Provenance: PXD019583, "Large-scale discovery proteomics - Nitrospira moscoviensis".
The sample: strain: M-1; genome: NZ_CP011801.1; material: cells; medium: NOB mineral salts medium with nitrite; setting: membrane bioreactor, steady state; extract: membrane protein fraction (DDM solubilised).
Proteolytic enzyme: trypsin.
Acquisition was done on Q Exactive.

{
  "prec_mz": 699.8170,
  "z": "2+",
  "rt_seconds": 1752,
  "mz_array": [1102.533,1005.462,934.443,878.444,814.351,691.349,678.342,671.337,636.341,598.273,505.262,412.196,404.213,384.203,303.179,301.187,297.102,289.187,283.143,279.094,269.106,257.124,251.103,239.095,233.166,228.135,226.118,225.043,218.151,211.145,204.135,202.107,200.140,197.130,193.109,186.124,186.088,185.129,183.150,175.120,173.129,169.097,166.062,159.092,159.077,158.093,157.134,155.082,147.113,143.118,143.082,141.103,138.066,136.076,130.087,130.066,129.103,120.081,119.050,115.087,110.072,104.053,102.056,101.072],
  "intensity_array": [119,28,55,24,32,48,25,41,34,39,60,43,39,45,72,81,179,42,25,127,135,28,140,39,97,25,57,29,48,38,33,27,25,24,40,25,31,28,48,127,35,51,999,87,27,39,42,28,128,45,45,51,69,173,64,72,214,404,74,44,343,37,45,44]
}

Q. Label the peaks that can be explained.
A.
mz,ion
147.113,y1 +K
218.151,y2 +A
289.187,y3 +A
404.213,y4 +D
505.262,y5 +T
691.349,y6 +W
934.443,y8 +GW
1102.533,y10 +PA
166.062,b1 +[Formyl]-H
297.102,b2 +M
129.103,y1-H2O
130.087,y1-NH3
200.140,y2-H2O
279.094,b2-H2O
138.066,a1
269.106,a2
115.087,int AA-CO
141.103,int PA-CO
143.082,int AA
169.097,int PA
226.118,int PAG
412.196,int PAGW
104.053,immonium M
110.072,immonium H
159.092,immonium W

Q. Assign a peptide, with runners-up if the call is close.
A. [Formyl]-HMPAGWWTDAAK (highly likely, 90%)

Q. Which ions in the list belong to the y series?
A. y1, y2, y3, y4, y5, y6, y8 and y10.

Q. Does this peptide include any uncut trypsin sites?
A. There are none.